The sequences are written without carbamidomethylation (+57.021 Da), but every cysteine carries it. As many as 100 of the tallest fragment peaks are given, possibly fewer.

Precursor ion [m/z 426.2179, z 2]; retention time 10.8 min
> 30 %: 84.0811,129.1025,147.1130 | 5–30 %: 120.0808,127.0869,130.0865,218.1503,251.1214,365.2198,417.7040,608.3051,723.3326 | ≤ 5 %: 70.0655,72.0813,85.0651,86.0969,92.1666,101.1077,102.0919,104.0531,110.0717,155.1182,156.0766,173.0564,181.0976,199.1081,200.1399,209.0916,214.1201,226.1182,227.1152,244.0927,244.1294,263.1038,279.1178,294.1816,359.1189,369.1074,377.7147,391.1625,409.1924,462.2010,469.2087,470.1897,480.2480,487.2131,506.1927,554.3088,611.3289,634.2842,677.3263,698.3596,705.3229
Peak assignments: 84.0811 (imm. K-NH3) | 129.1025 (y1-H2O) | 147.1130 (y1) | 723.3326 (y7) | 130.0865 (y1-NH3) | 417.7040 (precursor-NH3 2+) | 608.3051 (y6) | 218.1503 (y2) | 120.0808 (imm. F) | 365.2198 (y3) | 101.1077 (a1) | 487.2131 (b5) | 359.1189 (internal DGAD) | 244.0927 (internal DGA) | 244.1294 (b2) | 705.3229 (b7) | 470.1897 (b5-NH3) | 200.1399 (y2-H2O) | 480.2480 (y4) | 634.2842 (b6) | 226.1182 (b2-H2O) | 391.1625 (internal GADF) | 677.3263 (a7) | 469.2087 (b5-H2O)
Possible peptides:
1. KDGADFAK 99%
PTMs: none
Monoisotopic mass: 850.4185 Da
Mass error: +3.2 ppm
Share of listed intensity explained: 81%

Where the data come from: The sample was taken from Mus musculus. Conditions of this sample: material: brain tryptic digest; dose: 500 ng peptide injected. Digestion: trypsin. Spectra from Q Exactive, fragmentation method HCD.